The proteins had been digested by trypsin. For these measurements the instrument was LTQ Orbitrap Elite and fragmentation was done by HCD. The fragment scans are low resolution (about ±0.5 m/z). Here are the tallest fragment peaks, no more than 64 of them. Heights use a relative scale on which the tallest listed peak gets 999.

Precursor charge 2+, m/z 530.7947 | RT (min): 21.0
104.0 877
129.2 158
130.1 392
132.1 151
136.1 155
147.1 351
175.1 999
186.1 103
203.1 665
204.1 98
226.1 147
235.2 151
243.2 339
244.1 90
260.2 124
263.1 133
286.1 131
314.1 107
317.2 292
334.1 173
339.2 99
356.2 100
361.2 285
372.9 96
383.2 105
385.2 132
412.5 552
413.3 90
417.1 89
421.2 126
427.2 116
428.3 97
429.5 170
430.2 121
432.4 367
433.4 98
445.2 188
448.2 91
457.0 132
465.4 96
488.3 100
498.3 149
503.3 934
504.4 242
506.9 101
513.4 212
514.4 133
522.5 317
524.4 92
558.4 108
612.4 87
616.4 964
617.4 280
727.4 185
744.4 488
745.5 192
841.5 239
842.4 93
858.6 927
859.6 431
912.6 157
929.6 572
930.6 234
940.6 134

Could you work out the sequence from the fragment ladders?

For precursor m/z 530.7947 and charge 2+: neutral mass 1059.575 Da.

y ions read from the C-terminal end; the starting point is water plus a proton (19.018):
y1 147.1: +128.1 = K/Q
y2 260.2: +113.1 = L/I
y3 361.2: +101.0 = T
y4 432.4: +71.2 = A
y5 503.3: +70.9 = A
y6 616.4: +113.1 = L/I
y7 744.4: +128.0 = K/Q
y8 858.6: +114.2 = N
y9 929.6: +71.0 = A
Interval from the last y ion to the full peptide (MH+): 131.0 = M

Here is the b series, read from the N-terminus and starting from a proton (1.007):
b2 203.1: +202.1 = maybe A + M, or C + V, or D + S, or T + T; order not shown
b3 317.2: +114.1 = N
b4 445.2: +128.0 = K/Q
b5 558.4: +113.2 = L/I

The matched sequence, MANQLAATIK, has a theoretical mass of 1059.575 Da. The ladders do not distinguish L from I or K from Q.

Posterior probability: 0.99
Assignments:
- y1, 147.1
- y2, 260.2
- y3, 361.2
- y4, 432.4
- y5, 503.3
- y6, 616.4
- y7, 744.4
- y7^2, 372.9
- y8, 858.6
- y9, 929.6
- y9^2, 465.4
- b2, 203.1
- b3, 317.2
- b4, 445.2
- b5, 558.4
- y1-18, 129.2
- y1-17, 130.1
- y7-17, 727.4
- y8-17, 841.5
- b4-18, 427.2
- a2, 175.1
- y2-17 or y5-18^2, 243.2
- y4 iso1, 433.4
- y5 iso1, 504.4
- y6 iso1, 617.4
- y7 iso1, 745.5
- y8-17 iso1, 842.4
- y8 iso1, 859.6
- y9 iso1, 930.6